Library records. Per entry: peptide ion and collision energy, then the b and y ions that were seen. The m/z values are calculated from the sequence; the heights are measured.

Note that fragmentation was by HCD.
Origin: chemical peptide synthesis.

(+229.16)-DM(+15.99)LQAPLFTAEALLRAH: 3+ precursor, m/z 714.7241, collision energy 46
[156.077,0.590] = y1
[227.114,0.260] = y2
[345.197,0.440] = b1
[383.215,0.120] = y3
[492.233,1.000] = b2
[496.299,0.240] = y4
[605.317,0.590] = b3
[609.383,0.180] = y5
[680.420,0.400] = y6
[733.375,0.780] = b4
[804.412,0.940] = b5
[809.463,0.360] = y7
[880.500,0.270] = y8
[901.465,0.070] = b6
[981.548,0.290] = y9
[1014.549,0.150] = b7
[1128.616,0.190] = y10

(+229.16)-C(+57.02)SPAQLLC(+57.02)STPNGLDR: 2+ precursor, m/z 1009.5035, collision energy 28
[175.119,1.000] = y1
[290.146,0.071] = y2
[390.201,0.673] = b1
[460.251,0.112] = y4
[477.233,0.796] = b2
[645.323,0.153] = b4
[671.347,0.428] = y6
[772.395,0.143] = y7
[773.381,0.347] = b5
[814.907,0.061] = y15^2+
[859.427,0.163] = y8
[886.465,0.296] = b6
[999.549,0.306] = b7
[1019.457,0.235] = y9
[1132.542,0.173] = y10
[1159.580,0.112] = b8
[1245.626,0.092] = y11
[1246.612,0.184] = b9
[1347.660,0.102] = b10
[1373.684,0.041] = y12
[1541.774,0.122] = y14
[1628.806,0.071] = y15
[1843.888,0.041] = b15

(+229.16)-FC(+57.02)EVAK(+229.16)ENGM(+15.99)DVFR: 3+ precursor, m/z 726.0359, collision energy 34
[175.119,0.529] = y1
[322.187,0.059] = y2
[377.239,0.177] = b1
[421.256,1.000] = y3
[536.283,0.118] = y4
[537.269,0.118] = b2
[597.341,0.294] = b6^2+
[661.863,0.294] = b7^2+
[666.312,0.235] = b3
[718.884,0.235] = b8^2+
[747.395,0.118] = b9^2+
[755.898,0.059] = y11^2+
[765.380,0.118] = b4
[820.419,0.059] = y12^2+
[836.417,0.059] = b5
[878.426,0.294] = b11^2+
[900.435,0.059] = y13^2+
[927.960,0.059] = b12^2+
[1001.494,0.118] = b13^2+

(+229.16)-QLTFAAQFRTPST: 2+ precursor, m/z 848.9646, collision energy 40
[120.066,0.030] = y1
[207.098,0.070] = y2
[304.150,0.190] = y3
[358.229,1.000] = b1
[405.198,0.080] = y4
[471.313,0.390] = b2
[561.299,0.060] = y5
[572.361,0.340] = b3
[646.869,0.110] = b9^2+
[708.367,0.070] = y6
[719.429,0.350] = b4
[790.466,0.440] = b5
[836.426,0.040] = y7
[861.503,0.280] = b6
[907.463,0.080] = y8
[978.500,0.110] = y9
[989.562,0.200] = b7
[1125.569,0.110] = y10
[1136.630,0.070] = b8
[1226.616,0.100] = y11
[1339.700,0.100] = y12

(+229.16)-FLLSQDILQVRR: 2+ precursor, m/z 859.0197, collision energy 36
[175.119,1.000] = y1
[331.220,0.060] = y2
[377.239,0.480] = b1
[392.761,0.020] = y6^2+
[430.288,0.050] = y3
[450.275,0.010] = y7^2+
[490.323,0.470] = b2
[603.407,0.310] = b3
[670.904,0.040] = y11^2+
[671.431,0.080] = y5
[690.439,0.100] = b4
[771.964,0.270] = b11^2+
[784.515,0.400] = y6
[818.497,0.120] = b5
[899.542,0.050] = y7
[933.524,0.730] = b6
[1027.601,0.060] = y8
[1046.608,0.190] = b7
[1114.633,0.110] = y9
[1159.692,0.150] = b8
[1227.717,0.090] = y10
[1287.751,0.140] = b9
[1386.819,0.100] = b10
[1542.921,0.290] = b11

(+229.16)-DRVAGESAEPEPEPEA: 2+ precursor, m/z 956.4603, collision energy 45
[219.098,0.170] = y2
[316.150,1.000] = y3
[345.197,0.240] = b1
[501.298,0.220] = b2
[508.272,0.140] = b8^2+
[572.793,0.290] = b9^2+
[621.320,0.080] = b10^2+
[685.841,0.070] = b11^2+
[857.468,0.180] = b6
[944.500,0.110] = b7
[1015.537,0.100] = b8
[1144.580,0.220] = b9

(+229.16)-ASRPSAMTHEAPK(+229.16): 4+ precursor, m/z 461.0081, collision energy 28
[237.168,0.320] = y2^2+
[272.674,0.040] = b3^2+
[376.276,0.150] = y1
[390.208,0.310] = b9^3+
[405.737,0.010] = y5^2+
[433.222,0.850] = b10^3+
[456.261,0.010] = y6^2+
[456.901,0.720] = b11^3+
[465.755,0.040] = b7^2+
[473.328,1.000] = y2
[516.279,0.310] = b8^2+
[544.366,0.200] = y3
[584.808,0.360] = b9^2+
[649.330,0.140] = b10^2+
[673.408,0.060] = y4
[684.848,0.100] = b11^2+

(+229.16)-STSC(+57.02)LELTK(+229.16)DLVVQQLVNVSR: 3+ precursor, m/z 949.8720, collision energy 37
[175.119,0.250] = y1
[262.151,0.100] = y2
[317.202,0.180] = b1
[361.219,0.050] = y3
[418.250,0.090] = b2
[475.262,0.160] = y4
[505.282,0.080] = b3
[574.331,0.140] = y5
[665.313,0.150] = b4
[687.415,0.140] = y6
[739.918,0.150] = b9^2+
[778.397,0.140] = b5
[797.432,1.000] = b10^2+
[815.473,0.140] = y7
[853.974,0.400] = b11^2+
[864.022,0.100] = y13^2+
[903.508,0.460] = b12^2+
[907.439,0.270] = b6
[914.546,0.100] = y14^2+
[943.532,0.260] = y8
[953.042,0.260] = b13^2+
[971.088,0.120] = y15^2+
[1017.071,0.130] = b14^2+
[1020.523,0.090] = b7
[1035.610,0.040] = y16^2+
[1042.600,0.240] = y9
[1081.101,0.120] = b15^2+
[1092.152,0.050] = y17^2+
[1121.571,0.050] = b8
[1137.643,0.070] = b16^2+
[1141.669,0.140] = y10
[1172.167,0.030] = y18^2+
[1187.177,0.030] = b17^2+
[1215.683,0.040] = y19^2+
[1254.753,0.270] = y11
[1266.207,0.040] = y20^2+
[1337.249,0.060] = b20^2+
[1369.780,0.090] = y12